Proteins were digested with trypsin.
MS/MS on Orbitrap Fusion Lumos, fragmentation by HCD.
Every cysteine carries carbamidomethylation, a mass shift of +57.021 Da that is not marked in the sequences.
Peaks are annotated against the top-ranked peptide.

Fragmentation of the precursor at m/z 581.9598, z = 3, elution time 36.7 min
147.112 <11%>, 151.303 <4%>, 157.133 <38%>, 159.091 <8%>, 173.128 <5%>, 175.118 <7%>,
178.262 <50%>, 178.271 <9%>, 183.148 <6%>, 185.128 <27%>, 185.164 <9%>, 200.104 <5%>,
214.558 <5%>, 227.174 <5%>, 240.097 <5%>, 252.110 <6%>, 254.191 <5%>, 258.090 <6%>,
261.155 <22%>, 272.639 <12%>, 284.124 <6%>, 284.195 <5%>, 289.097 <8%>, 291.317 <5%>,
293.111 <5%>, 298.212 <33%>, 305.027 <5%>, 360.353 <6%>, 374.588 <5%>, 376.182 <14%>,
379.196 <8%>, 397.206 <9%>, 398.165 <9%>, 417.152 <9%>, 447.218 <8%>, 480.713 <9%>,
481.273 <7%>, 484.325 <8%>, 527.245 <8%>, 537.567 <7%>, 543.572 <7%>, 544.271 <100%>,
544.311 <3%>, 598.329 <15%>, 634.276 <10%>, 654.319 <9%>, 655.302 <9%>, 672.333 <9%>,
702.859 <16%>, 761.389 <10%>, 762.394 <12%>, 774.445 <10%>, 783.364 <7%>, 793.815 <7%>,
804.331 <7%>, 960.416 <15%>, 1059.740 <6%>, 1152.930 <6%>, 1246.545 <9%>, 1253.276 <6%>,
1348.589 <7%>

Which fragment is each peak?
147.112 y1+, 157.133 a2+, 185.128 b2+, 227.174 internal LL, 261.155 y2+, 272.639 y5++, 284.124 internal PAD, 289.097 internal QC, 298.212 b3+, 376.182 y3+, 398.165 internal PADN, 417.152 internal QCQ, 447.218 y4+, 480.713 y8++, 527.245 y5-NH3+, 544.271 y5+, 654.319 y6-H2O+, 655.302 y6-NH3+, 672.333 y6+, 783.364 y7-NH3+, 960.416 y8+, 1246.545 y11+

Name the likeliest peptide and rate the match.
ALLVTASQCQQPADNK 99%

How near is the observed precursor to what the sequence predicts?
Theory gives m/z 581.9613; the error is then -2.6 ppm.

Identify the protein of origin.
Adenylyl cyclase-associated protein (A0A096N1K2, Papio anubis), residues 85 to 100; the same sequence is also encoded elsewhere (other genes: 1).

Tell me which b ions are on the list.
b2 and b3.